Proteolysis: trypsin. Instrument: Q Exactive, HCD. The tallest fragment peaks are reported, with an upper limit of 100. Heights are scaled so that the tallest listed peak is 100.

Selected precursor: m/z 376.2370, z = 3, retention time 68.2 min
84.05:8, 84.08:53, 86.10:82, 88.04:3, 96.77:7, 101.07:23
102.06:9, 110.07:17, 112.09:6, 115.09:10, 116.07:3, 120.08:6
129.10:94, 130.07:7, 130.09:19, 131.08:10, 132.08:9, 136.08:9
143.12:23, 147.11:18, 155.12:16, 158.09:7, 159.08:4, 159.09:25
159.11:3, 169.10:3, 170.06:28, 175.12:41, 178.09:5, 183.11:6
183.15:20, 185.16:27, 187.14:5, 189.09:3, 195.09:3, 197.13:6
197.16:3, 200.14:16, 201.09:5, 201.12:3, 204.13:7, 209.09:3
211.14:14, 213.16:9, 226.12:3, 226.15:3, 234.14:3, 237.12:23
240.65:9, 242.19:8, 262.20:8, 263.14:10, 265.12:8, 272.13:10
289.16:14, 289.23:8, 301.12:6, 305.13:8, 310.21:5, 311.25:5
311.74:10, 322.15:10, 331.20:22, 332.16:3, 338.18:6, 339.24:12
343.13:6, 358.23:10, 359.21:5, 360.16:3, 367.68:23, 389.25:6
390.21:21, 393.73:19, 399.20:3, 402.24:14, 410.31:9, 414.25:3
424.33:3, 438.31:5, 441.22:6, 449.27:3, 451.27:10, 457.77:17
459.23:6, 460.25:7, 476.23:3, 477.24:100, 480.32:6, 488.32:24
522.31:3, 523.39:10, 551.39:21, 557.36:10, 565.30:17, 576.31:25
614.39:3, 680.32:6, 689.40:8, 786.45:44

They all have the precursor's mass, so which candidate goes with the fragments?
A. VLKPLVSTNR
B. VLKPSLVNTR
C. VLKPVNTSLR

Select A (VLKPLVSTNR). Count of matched b and y ions: 12 for A, 8 for B and 7 for C.

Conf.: 0.99
Fragment assignments:
175.12  y1
289.16  y2
390.21  y3
477.24  y4
576.31  y5
689.40  y6
786.45  y7
393.73  y7²⁺
457.77  y8²⁺
213.16  b2
438.31  b4
551.39  b5
158.09  y1-NH3
272.13  y2-NH3
459.23  y4-H2O
211.14  b4-NH3²⁺
185.16  a2
410.31  a4
523.39  a5
310.21  internal PLV
339.24  internal LKP
84.08  imm. K-NH3
86.10  imm. L/I
112.09  imm. R-NH3